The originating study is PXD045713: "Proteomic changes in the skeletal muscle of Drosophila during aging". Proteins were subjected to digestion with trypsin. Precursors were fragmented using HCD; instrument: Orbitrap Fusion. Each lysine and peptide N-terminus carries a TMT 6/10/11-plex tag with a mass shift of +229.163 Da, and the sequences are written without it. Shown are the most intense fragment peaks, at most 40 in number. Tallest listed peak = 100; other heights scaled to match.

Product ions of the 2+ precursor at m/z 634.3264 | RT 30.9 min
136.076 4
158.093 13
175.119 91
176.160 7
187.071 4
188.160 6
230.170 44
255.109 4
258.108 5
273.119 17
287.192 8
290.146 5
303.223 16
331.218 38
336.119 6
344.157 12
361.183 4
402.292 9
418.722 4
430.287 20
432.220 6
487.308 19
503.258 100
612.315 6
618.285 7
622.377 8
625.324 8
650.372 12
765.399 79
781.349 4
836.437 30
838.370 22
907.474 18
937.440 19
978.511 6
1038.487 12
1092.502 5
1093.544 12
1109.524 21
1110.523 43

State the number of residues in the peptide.
Residue count: 10.

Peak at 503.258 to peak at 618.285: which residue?
A gap of 115.027 fits aspartate (D), residue mass 115.027.

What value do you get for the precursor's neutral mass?
1266.638 Da, i.e. (m/z − 1.00728) × 2.

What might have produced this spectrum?
TVGYDAAADR
Match confidence: very high

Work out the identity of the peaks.
mz,ion
175.119,y1
290.146,y2
361.183,y3
432.220,y4
503.258,y5
618.285,y6
781.349,y7
838.370,y8
937.440,y9
331.218,b1
430.287,b2
487.308,b3
650.372,b4
765.399,b5
836.437,b6
907.474,b7
978.511,b8
1093.544,b9
158.093,y1-17
273.119,y2-17
344.157,y3-17
303.223,a1
402.292,a2
622.377,a4
625.324,prec-18^2
187.071,int DA
258.108,int DAA
336.119,int GYD
136.076,imm(Y)
230.170,whole tag

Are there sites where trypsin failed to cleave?
No site was missed.

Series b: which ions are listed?
b1, b2, b3, b4, b5, b6, b7, b8 and b9.

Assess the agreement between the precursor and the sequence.
The calculated value is m/z 634.3276, and the resulting error is -1.9 ppm.

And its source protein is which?
Serpin, putative (Spn43Ab, Q9U5W8), residues 20 to 29.